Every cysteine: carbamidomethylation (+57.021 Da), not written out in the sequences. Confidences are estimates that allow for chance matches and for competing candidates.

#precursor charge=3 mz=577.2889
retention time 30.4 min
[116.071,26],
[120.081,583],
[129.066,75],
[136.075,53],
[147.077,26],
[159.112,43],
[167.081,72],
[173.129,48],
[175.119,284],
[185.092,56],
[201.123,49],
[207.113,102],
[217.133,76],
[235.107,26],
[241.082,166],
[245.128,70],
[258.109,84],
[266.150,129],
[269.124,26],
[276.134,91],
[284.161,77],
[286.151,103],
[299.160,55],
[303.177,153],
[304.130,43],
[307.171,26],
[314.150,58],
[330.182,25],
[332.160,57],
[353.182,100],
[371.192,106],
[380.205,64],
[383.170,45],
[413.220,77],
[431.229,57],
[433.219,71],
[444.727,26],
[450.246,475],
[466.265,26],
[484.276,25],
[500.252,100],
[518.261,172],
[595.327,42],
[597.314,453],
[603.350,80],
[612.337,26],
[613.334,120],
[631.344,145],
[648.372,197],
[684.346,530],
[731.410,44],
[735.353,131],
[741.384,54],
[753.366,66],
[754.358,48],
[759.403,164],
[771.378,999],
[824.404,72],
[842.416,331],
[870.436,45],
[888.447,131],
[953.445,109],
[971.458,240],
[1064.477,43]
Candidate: FPSVSLQEASSFFQR
How sure: 98%
Alternatives: n/a
Modifications: none
Molecular formula: C79H116N20O24
Monoisotopic mass: 1728.8471 Da
Mass error: -1.3 ppm
Share of listed intensity explained: 86%
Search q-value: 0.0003
Peak annotations: Imm-F (120.081) | internal-PS-H2O (167.081) | internal-SL-CO (173.129) | y1 (175.119) | internal-PS (185.092) | internal-SL (201.123) | internal-SF-CO (207.113) | a2 (217.133) | internal-SF (235.107) | b2 (245.128) | internal-QE (258.109) | internal-PSV-H2O (266.150) | internal-FQ (276.134) | internal-PSV (284.161) | y2-NH3 (286.151) | y4^2 (299.160) | y2 (303.177) | b3-H2O (314.150) | b3 (332.160) | internal-LQE-H2O (353.182) | internal-LQE (371.192) | b4-H2O (413.220) | b4 (431.229) | y3-NH3 (433.219) | y3 (450.246) | internal-PSVSL (484.276) | b5-H2O (500.252) | b5 (518.261) | y4 (597.314) | a6 (603.350) | internal-PSVSLQ (612.337) | b6-H2O (613.334) | b6 (631.344) | y5 (684.346) | a7 (731.410) | y6-H2O (753.366) | y6-NH3 (754.358) | b7 (759.403) | y6 (771.378) | y7-H2O (824.404) | y7 (842.416) | b8-H2O (870.436) | b8 (888.447) | y8-H2O (953.445) | y8 (971.458)

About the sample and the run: The sample derives from Homo sapiens. The sample: material: sputum. The digestion used trypsin. MS used: Q Exactive HF.